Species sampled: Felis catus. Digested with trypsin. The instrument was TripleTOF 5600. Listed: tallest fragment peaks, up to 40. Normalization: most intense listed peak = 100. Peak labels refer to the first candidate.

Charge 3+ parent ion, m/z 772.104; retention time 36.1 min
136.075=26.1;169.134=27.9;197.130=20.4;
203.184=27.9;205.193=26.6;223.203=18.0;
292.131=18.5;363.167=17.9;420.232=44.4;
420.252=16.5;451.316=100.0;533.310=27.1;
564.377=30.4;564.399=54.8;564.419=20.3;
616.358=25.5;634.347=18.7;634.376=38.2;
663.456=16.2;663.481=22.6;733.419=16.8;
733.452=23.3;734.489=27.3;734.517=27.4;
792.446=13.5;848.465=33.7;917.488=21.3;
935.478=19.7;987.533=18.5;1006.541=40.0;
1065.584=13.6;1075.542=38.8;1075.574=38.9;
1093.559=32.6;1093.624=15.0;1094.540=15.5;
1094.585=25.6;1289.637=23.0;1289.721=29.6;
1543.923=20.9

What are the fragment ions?
136.075 [immonium Y] | 169.134 [int PV-CO] | 197.130 [int PV] | 292.131 [int YQ] | 363.167 [int YQA] | 420.232 [b1+] | 451.316 [y1+] | 564.399 [y2+] | 616.358 [b3-H2O+] | 634.376 [b3+] | 663.481 [y3+] | 733.452 [b4+] | 734.517 [y4+] | 848.465 [b5+] | 917.488 [b6-H2O+] | 1006.541 [b7+] | 1075.542 [b8-H2O+] | 1093.559 [b8+]

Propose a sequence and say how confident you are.
[iTRAQ8plex]-DLTVDSASPVYQAVIK[iTRAQ8plex]
Conf.: 0.99